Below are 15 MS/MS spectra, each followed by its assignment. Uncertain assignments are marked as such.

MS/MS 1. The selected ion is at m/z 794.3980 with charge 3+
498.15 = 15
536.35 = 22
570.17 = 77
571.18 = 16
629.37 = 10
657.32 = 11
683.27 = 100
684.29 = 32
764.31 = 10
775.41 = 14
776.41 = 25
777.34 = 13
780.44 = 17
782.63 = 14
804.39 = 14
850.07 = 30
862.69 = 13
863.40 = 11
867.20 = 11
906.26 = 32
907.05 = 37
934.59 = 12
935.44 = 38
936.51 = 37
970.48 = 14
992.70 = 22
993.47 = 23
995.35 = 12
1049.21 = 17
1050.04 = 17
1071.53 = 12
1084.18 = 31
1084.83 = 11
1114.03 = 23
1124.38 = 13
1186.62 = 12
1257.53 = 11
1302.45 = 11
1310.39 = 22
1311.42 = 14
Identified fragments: b(6) = 683.27 | b(5) = 570.17 | y(7) = 935.44 | b(6) M+1 = 684.29 | y(15)^2+ = 906.26 | y(14)^2+ = 850.07 | b(17)^2+ = 993.47 | b(19)^2+ = 1114.03 | y(8)^2+ = 536.35 | b(12) = 1310.39 | b(14)-H2O^2+ or b(7) = 780.44 | b(5) M+1 = 571.18 | b(9)^2+ = 498.15 | y(6) = 804.39 | b(12) M+1 = 1311.42 | b(10) = 1124.38 | b(15)^2+ = 862.69 | b(9) = 995.35 | y(9) = 1186.62 | y(8) = 1071.53 | y(10) = 1257.53 | b(8) = 867.20 | y(5) = 657.32 | y(10)^2+ = 629.37
Shortlist: {"R[Label:13C(6)15N(4)]C[Carbamidomethyl]GADIPSQEADK[Label:13C(6)15N(2)]MFFLIEK[Label:13C(6)15N(2)]": "confident"}
Share of listed intensity explained: 66%
Backbone bonds with an ion: 12 of 19
Protein's organism: Homo sapiens
Neutral mass: 2380.172 Da

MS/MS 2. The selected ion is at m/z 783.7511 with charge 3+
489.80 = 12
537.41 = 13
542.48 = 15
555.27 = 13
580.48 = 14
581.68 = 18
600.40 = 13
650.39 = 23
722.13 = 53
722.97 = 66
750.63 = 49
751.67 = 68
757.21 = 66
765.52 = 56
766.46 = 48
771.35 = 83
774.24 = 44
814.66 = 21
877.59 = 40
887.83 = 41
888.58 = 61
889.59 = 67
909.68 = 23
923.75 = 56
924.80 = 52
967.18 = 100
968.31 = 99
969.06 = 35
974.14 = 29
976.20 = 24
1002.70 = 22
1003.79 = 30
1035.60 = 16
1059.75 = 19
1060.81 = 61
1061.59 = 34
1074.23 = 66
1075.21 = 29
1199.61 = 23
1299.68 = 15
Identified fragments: y(16)^2+ = 889.59 | y(10)^2+ = 581.68 | b(6)-NH3 = 555.27 | y(8)^2+ = 489.80
Shortlist: {"LDNASAFQGAVISPHYDSLLVK[Label:2H(4)]": "confident"}
Share of listed intensity explained: 7%
Backbone bonds with an ion: 3 of 21
Protein's organism: Homo sapiens
Neutral mass: 2348.231 Da

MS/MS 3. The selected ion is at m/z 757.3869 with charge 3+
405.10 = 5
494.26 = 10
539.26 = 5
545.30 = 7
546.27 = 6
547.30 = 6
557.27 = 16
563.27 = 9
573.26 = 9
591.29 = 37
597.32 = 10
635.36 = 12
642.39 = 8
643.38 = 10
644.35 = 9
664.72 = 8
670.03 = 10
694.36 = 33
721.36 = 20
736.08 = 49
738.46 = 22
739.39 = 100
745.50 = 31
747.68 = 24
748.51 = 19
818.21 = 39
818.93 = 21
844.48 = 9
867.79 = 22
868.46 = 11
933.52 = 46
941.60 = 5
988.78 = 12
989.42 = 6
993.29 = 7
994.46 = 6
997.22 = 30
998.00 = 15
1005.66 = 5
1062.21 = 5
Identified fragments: y(12)-H2O^2+ = 736.08 | y(15)^2+ = 933.52 | y(13)^2+ = 818.21 | y(16)^2+ = 997.22 | y(14)^2+ = 867.79 | y(16)-H2O^2+ = 988.78 | b(5) = 635.36 | y(7) = 844.48 | b(3) = 405.10 | y(17)^2+ = 1062.21
Shortlist: {"M[Oxidation]EQMVFC[Carbamidomethyl]QDQIYSVVLK[Label:2H(4)]K[Label:2H(4)]": "probable"}
Share of listed intensity explained: 32%
Backbone bonds with an ion: 6 of 17
Protein's organism: Homo sapiens
Neutral mass: 2269.139 Da

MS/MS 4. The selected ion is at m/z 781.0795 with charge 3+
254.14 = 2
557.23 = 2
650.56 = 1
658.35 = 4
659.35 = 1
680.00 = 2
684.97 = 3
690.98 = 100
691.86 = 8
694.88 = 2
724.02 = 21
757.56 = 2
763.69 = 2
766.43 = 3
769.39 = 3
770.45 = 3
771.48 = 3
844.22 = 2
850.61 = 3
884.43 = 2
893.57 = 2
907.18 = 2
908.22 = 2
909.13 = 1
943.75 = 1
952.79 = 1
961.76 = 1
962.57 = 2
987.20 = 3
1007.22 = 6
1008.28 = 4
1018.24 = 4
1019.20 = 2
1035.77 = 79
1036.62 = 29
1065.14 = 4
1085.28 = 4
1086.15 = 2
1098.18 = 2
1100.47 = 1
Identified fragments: y(17)^3+ = 690.98 | y(17)^2+ = 1035.77 | y(18)^3+ = 724.02 | y(18)^2+ = 1085.28 | b(18)^2+ = 1018.24 | y(5) = 658.35 | y(14)^2+ = 850.61 | y(16)^2+ = 987.20 | b(19)^2+ = 1098.18 | y(15)^2+ = 907.18 | y(19)^3+ = 757.56 | y(5) M+1 = 659.35
Shortlist: {"ATVPC[Carbamidomethyl]LAEK[Carbamidomethyl]LTSELITHIC[Carbamidomethyl]K": "possible", "ATVPC[Carbamidomethyl]LAE[Carbamidomethyl]KLTSELITHIC[Carbamidomethyl]K": "unlikely", "ATVPC[Carbamidomethyl]LAEKLTSE[Carbamidomethyl]LITHIC[Carbamidomethyl]K": "unlikely"}
Neutral mass: 2340.217 Da

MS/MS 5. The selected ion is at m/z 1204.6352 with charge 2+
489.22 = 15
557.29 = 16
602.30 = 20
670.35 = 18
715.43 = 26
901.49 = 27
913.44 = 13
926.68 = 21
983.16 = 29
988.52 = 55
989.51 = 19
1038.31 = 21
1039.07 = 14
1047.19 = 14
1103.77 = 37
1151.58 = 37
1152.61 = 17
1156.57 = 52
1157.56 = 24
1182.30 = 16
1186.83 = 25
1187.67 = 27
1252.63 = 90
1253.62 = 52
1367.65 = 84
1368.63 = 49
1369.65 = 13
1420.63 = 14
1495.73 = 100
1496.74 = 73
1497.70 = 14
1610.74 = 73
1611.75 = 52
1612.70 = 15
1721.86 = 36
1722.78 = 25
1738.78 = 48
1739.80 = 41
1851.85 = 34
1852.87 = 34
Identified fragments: y(11) = 1495.73 | y(9) = 1252.63 | y(10) = 1367.65 | y(12) = 1610.74 | y(11) M+1 = 1496.74 | y(7) = 988.52 | y(12) M+1 = 1611.75 | b(10) = 1156.57 | y(9) M+1 = 1253.62 | y(10) M+1 = 1368.63 | y(13) = 1738.78 | y(13) M+1 = 1739.80 | y(17)^2+ = 1103.77 | y(8) = 1151.58 | y(14) M+1 = 1852.87 | y(14) = 1851.85 | y(15)^2+ = 983.16 | y(6) = 901.49 | y(5) = 715.43 | b(10) M+1 = 1157.56 | y(14)^2+ = 926.68 | y(4) = 602.30 | y(7) M+1 = 989.51 | b(6) = 670.35 | y(8) M+1 = 1152.61 | b(5) = 557.29 | y(3) = 489.22 | b(12) = 1420.63 | y(16)^2+ = 1047.19 | b(8) = 913.44
Shortlist: {"AMLQLLQDKDTYSWLLK[Carbamidomethyl]ER": "possible", "AMLQLLQDKDTYSWLLKE[Carbamidomethyl]R": "unlikely"}
Neutral mass: 2407.256 Da

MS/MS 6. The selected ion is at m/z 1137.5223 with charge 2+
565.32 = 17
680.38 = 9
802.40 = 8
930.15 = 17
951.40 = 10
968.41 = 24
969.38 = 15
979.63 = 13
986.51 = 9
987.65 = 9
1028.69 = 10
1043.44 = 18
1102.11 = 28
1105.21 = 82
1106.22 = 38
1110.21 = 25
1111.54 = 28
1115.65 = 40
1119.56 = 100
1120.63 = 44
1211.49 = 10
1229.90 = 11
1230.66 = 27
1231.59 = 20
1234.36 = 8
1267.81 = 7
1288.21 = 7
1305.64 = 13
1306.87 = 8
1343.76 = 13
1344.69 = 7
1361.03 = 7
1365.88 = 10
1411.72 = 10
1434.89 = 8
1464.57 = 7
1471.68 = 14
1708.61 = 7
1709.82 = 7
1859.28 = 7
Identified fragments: y(9) = 1230.66 | y(7) = 968.41 | y(9) M+1 = 1231.59 | b(8) = 1043.44 | y(4) = 565.32 | y(7) M+1 = 969.38 | y(11) = 1471.68 | b(10) = 1305.64 | y(10) = 1343.76 | y(7)-NH3 = 951.40 | y(5) = 680.38 | b(6) = 802.40 | y(10) M+1 = 1344.69 | b(13) = 1708.61
Shortlist: {"LHFQM[Oxidation]EQIVYC[Carbamidomethyl]QDQVYR selected as M+1": "likely", "LHFQM[Oxidation]EQIVYC[Carbamidomethyl]Q[Deamidated]DQVYR": "unlikely"}
Protein's organism: Homo sapiens
Neutral mass: 2273.030 Da (M+1 peak)

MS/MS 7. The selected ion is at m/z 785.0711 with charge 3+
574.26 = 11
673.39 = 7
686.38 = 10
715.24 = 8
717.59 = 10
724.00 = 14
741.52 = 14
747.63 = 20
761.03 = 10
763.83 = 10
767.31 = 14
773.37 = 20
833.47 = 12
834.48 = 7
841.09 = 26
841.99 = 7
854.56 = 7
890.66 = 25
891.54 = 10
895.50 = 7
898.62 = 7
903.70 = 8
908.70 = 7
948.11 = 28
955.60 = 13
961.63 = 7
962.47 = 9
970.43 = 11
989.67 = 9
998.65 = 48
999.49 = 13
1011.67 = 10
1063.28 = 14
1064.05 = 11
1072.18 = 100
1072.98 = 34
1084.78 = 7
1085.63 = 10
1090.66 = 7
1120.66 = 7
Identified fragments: y(17)^2+ = 1072.18 | y(16)^2+ = 998.65 | y(15)^2+ = 948.11 | y(13)^2+ = 841.09 | y(14)^2+ = 890.66 | y(6) = 833.47 | b(5) = 574.26 | y(5) = 686.38 | b(13)^2+ = 761.03 | y(7) = 962.47 | y(16)-H2O^2+ = 989.67 | y(17)^3+ = 715.24 | b(6) = 673.39
Shortlist: {"[Delta:H(2)C(2)]-LAFTDVSIKNFEEFFNLHR": "unlikely"}
Neutral mass: 2352.191 Da

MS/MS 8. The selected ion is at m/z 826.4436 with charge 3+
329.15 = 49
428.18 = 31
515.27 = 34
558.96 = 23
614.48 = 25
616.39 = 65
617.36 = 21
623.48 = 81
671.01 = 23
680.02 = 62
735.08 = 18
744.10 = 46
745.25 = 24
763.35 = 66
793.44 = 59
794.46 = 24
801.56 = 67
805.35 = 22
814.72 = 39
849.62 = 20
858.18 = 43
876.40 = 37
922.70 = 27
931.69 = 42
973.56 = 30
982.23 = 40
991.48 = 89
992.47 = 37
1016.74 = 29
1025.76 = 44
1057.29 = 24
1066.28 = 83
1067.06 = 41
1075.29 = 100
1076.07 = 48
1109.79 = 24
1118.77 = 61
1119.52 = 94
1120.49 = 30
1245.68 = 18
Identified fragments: b(19)^2+ = 1075.29 | y(10) = 1119.52 | y(9) = 991.48 | b(11)^2+ = 623.48 | b(14)^2+ = 801.56 | y(7) = 763.35 | y(6) = 616.39 | b(12)^2+ = 680.02 | b(20)^2+ = 1118.77 | b(7) = 793.44 | y(3) = 329.15 | b(13)^2+ = 744.10 | b(18)^2+ = 1025.76 | b(15)^2+ = 858.18 | b(16)^2+ = 931.69 | b(17)^2+ = 982.23 | y(9) M+1 = 992.47 | y(8) = 876.40 | y(5) = 515.27 | y(4) = 428.18 | y(10) M+1 = 1120.49 | b(18)-H2O^2+ = 1016.74 | b(16)-H2O^2+ = 922.70 | b(11)-H2O^2+ = 614.48 | b(20)-H2O^2+ = 1109.79 | b(10)^2+ = 558.96 | b(12)-H2O^2+ = 671.01 | y(6) M+1 = 617.36 | b(13)-H2O^2+ = 735.08 | b(11) = 1245.68
Shortlist: {"TLR[Label:13C(6)15N(4)]DPSLPLLELQDIM[Oxidation]TSVSGR[Label:13C(6)15N(4)]": "confident"}
Share of listed intensity explained: 80%
Backbone bonds with an ion: 12 of 21
Protein's organism: Homo sapiens
Neutral mass: 2476.309 Da

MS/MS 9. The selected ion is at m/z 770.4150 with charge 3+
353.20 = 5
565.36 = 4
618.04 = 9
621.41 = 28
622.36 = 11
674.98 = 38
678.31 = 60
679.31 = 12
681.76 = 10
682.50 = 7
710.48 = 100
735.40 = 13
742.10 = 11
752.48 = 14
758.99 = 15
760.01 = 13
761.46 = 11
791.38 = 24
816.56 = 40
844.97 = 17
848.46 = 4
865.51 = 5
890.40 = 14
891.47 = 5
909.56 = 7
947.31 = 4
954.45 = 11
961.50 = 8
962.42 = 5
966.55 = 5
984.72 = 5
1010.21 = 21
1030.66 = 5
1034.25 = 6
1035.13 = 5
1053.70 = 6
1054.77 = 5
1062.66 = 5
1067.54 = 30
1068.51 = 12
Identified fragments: b(14)^2+ = 710.48 | y(7) = 678.31 | b(16)^2+ = 816.56 | b(13)^2+ = 674.98 | b(10) = 1067.54 | y(6) = 621.41 | y(8) = 791.38 | b(20)^2+ = 1010.21 | b(17)^2+ = 844.97 | y(9) = 890.40 | y(7) M+1 = 679.31 | b(10) M+1 = 1068.51 | b(9) = 954.45 | y(16)-H2O^2+ = 761.46 | y(6) M+1 = 622.36 | y(10) = 961.50 | b(21)^2+ = 1053.70 | b(8)-H2O = 865.51 | y(9) M+1 = 891.47 | y(10) M+1 = 962.42 | b(19)^2+ = 966.55
Shortlist: {"ALGVE[Carbamidomethyl]QDLALPAIAVIGDQSSGK": "unlikely", "ALGVEQD[Carbamidomethyl]LALPAIAVIGDQSSGK": "unlikely", "[Carbamidomethyl]-ALGVEQDLALPAIAVIGDQSSGK": "unlikely"}
Neutral mass: 2308.223 Da

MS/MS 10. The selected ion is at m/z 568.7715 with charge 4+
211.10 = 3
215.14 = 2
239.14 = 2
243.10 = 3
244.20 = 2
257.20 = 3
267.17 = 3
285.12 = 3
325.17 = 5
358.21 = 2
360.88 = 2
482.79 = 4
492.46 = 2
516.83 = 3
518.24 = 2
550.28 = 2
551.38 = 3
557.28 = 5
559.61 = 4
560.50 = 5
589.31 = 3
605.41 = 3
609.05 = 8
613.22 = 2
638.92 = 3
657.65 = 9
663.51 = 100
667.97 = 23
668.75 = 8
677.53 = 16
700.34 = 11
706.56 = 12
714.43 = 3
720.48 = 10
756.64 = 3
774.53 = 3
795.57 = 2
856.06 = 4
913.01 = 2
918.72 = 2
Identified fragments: y(16)^3+ = 663.51 | y(17)^3+ = 706.56 | y(17)-H2O^3+ = 700.34 | y(6) or b(11)^2+ = 720.48 | y(16)-H2O^3+ or y(16)-NH3^3+ = 657.65 | y(14)^2+ = 856.06 | b(10)^2+ = 638.92 | y(13)^2+ = 774.53 | b(2)-H2O = 267.17 | b(2) = 285.12 | y(10)^2+ = 605.41
Shortlist: {"[Acetyl]-LEYNYNSHNVYIMADKQK": "likely"}
Neutral mass: 2271.057 Da

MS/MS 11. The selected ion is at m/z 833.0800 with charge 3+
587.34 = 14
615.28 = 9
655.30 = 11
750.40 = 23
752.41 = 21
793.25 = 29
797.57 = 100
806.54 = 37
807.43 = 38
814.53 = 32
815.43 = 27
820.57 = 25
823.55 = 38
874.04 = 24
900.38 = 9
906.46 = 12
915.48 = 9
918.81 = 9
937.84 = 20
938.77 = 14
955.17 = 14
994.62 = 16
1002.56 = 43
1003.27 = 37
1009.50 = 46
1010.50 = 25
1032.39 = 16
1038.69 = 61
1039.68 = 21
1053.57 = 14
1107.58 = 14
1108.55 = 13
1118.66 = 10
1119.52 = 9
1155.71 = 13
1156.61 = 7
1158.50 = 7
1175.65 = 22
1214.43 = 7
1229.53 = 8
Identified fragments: y(7) = 807.43 | b(17)^2+ = 874.04 | y(6) = 750.40 | b(22)^2+ = 1175.65 | b(20)^2+ = 1053.57 | y(5) = 587.34 | y(8) = 906.46
Shortlist: {"GYVKDVDDGLQAAEEVGYPVMIK selected as M+1": "probable"}
Share of listed intensity explained: 16%
Backbone bonds with an ion: 6 of 22
Protein's organism: Homo sapiens
Neutral mass: 2496.218 Da (M+1 peak)

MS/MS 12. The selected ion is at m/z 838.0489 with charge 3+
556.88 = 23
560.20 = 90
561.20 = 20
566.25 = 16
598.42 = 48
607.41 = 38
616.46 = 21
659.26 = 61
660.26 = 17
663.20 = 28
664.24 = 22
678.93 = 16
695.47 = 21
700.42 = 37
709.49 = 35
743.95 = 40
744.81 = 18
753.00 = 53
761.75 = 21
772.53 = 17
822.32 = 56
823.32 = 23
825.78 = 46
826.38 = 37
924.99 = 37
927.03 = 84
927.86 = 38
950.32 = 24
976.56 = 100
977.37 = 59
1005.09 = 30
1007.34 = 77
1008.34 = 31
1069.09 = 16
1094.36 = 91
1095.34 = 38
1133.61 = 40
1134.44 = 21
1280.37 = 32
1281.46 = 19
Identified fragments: b(17)^2+ = 976.56 | y(11) = 1094.36 | y(6) = 560.20 | b(16)^2+ = 927.03 | y(10) = 1007.34 | y(7) = 659.26 | y(8) = 822.32 | b(13)^2+ = 753.00 | b(21)^2+ = 1133.61 | y(11) M+1 = 1095.34 | y(18)^2+ = 924.99 | b(12)^2+ = 709.49 | y(12) = 1280.37 | y(10) M+1 = 1008.34 | b(18)^2+ = 1005.09 | b(5) = 663.20 | y(9) = 950.32 | y(8) M+1 = 823.32 | y(21)^3+ = 761.75 | b(11)^2+ = 616.46 | y(6) M+1 = 561.20 | y(12) M+1 = 1281.46 | y(7) M+1 = 660.26 | b(10)^2+ = 566.25 | b(20)^2+ = 1069.09
Shortlist: {"NNYRN[Deamidated]AHSATTWSGQYVGGAEAR selected as M+1": "probable"}
Share of listed intensity explained: 69%
Backbone bonds with an ion: 13 of 22
Protein's organism: Streptomyces avidinii
Neutral mass: 2511.125 Da (M+1 peak)

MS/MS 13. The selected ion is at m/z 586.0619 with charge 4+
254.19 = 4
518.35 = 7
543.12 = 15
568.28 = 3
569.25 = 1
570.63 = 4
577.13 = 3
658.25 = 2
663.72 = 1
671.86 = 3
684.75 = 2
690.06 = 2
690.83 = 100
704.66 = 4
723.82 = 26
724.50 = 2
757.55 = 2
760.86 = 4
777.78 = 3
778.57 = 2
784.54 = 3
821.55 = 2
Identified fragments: y(17)^3+ = 690.83 | y(18)^3+ = 723.82 | b(3)-H2O = 254.19
Shortlist: {"ATVPC[Carbamidomethyl]LAEK[Carbamidomethyl]LTSELITHIC[Carbamidomethyl]K": "unlikely", "[Carbamidomethyl]-ATVPC[Carbamidomethyl]LAEKLTSELITHIC[Carbamidomethyl]K": "unlikely", "ATVPC[Carbamidomethyl]LAE[Carbamidomethyl]KLTSELITHIC[Carbamidomethyl]K": "unlikely", "ATVPC[Carbamidomethyl]LAEKLTSELITH[Carbamidomethyl]IC[Carbamidomethyl]K": "unlikely"}
Neutral mass: 2340.218 Da

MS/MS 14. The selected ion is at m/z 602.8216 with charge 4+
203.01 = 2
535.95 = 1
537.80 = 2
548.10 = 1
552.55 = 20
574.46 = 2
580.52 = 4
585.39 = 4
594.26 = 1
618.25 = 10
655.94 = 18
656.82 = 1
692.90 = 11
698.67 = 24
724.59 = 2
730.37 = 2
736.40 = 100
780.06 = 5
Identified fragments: none made
Shortlist: unknown
Neutral mass: 2407.257 Da

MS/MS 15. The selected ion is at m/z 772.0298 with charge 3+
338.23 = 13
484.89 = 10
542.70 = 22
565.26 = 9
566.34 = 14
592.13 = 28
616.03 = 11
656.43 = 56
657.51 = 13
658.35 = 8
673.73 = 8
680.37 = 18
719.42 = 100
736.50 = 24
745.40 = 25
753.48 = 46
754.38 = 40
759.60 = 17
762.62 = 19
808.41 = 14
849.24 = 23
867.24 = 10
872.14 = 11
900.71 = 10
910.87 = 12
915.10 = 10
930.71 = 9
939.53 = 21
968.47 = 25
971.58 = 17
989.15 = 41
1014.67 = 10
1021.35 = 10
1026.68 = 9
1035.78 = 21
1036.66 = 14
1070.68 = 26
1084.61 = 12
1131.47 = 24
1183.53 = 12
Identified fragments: b(15)^2+ = 989.15 | b(16)^2+ = 1070.68 | y(7) = 968.47 | y(8) = 1131.47 | y(11)^2+ = 736.50 | b(8)^2+ = 542.70 | b(14)^2+ = 939.53 | y(5) = 680.37 | b(7) = 971.58 | y(6) = 808.41 | y(8)^2+ or b(4)-NH3 = 566.34 | y(2) = 338.23 | b(8) = 1084.61 | b(9) = 1183.53 | y(9)^2+ = 616.03 | y(7)^2+ = 484.89 | y(14)^2+ or b(14)-H2O^2+ = 930.71 | y(4) = 565.26 | b(10)^2+ = 673.73
Shortlist: {"LH[Carbamidomethyl]FQMEQIVYC[Carbamidomethyl]QDQVYR": "unlikely", "LHFQME[Carbamidomethyl]QIVYC[Carbamidomethyl]QDQVYR": "unlikely", "LHFQM[Carbamidomethyl]EQIVYC[Carbamidomethyl]QDQVYR": "unlikely", "[Carbamidomethyl]-LHFQMEQIVYC[Carbamidomethyl]QDQVYR": "unlikely"}
Neutral mass: 2313.068 Da

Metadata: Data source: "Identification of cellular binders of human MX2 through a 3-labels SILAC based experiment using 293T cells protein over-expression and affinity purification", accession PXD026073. Derived from Homo sapiens. The study searches for cellular proteins that bind the interferon-induced antiviral protein MX2 in human 293T cells. Tagged MX2, MX1, the MX2 R11-13A mutant, GFP or GFP fused to the MX2 amino-terminal domain, or empty vector were over-expressed in cells labelled by 3-plex SILAC, affinity purified, pooled and compared by binding protein ratios. SILAC-labelled 293T cells transfected with tagged constructs; streptavidin affinity purification; pooled samples on SDS-PAGE, in-gel trypsin digestion; nanoLC C18 reversed phase, Orbitrap Velos Pro, data-dependent Top20 CID. enzyme=trypsin. These spectra were measured on LTQ Orbitrap Velos. MS2 resolution: low (0.5 m/z tolerance).